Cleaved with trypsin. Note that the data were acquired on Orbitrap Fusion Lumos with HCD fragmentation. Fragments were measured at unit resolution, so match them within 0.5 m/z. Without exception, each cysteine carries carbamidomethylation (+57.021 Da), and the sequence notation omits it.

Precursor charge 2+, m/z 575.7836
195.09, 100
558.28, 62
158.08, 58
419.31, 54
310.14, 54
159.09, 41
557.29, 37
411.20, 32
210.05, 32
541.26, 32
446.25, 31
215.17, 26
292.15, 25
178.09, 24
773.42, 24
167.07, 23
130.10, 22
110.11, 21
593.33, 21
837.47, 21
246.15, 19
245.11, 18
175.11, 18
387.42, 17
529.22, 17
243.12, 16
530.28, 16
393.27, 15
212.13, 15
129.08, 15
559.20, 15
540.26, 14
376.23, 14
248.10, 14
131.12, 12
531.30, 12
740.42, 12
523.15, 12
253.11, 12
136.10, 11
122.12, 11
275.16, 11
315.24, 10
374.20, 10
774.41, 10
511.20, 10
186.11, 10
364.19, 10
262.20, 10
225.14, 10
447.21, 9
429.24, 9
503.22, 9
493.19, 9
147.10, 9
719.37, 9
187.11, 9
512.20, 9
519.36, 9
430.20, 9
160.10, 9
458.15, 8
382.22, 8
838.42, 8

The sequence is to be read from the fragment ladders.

At charge 2+, a precursor m/z of 575.7836 gives a neutral mass of 1149.553 Da.

Start at 19.018 (water plus a proton) and follow the y series from the C-terminus:
y1 175.11: +156.09 = R
y2 262.20: +87.09 = S
y4 446.25: +184.05 = a gap that fits A + L/I, or P + S (order open)
y5 593.33: +147.08 = F
y6 740.42: +147.09 = perhaps F, or M(+15.99)
y7 837.47: +97.05 = P
End of the y ladder to MH+: 313.09 = an unresolved gap

b ions in order from the N-terminus, measured from a proton (1.007):
b2 243.12: +242.11 = a gap that fits E + L/I, or K/Q + N (order open)
b4 411.20: +168.08 = a gap that fits A + P (order open)
b5 558.28: +147.08 = perhaps F, or M(+15.99)

Between the cleavages of b 243.12 and y 837.47, by the precursor mass: 70.98 = A

These steps get as far as <gap 242.11>AP<gap 147.08>F<gap 184.05>SR, leaving the gaps open.

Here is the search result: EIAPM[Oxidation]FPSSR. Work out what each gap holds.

242.11 = EI (calculated 242.127)
147.08 = M[Oxidation] (calculated 147.035)
184.05 = PS (calculated 184.085)
The whole peptide comes to 1149.549 Da, against 1149.553 measured.

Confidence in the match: 99%
What each peak is:
175.11,y1+ +R
262.20,y2+ +S
446.25,y4+ +PS
593.33,y5+ +F
740.42,y6+ +M[Oxidation]
837.47,y7+ +P
419.31,y7++
243.12,b2+ +EI
411.20,b4+ +AP
558.28,b5+ +M[Oxidation]
158.08,y1-NH3+
245.11,y2-NH3+
429.24,y4-NH3+
225.14,b2-H2O+
393.27,b4-H2O+
540.26,b5-H2O+
215.17,a2+
447.21,y4+ isotope
559.20,b5+ isotope
838.42,y7+ isotope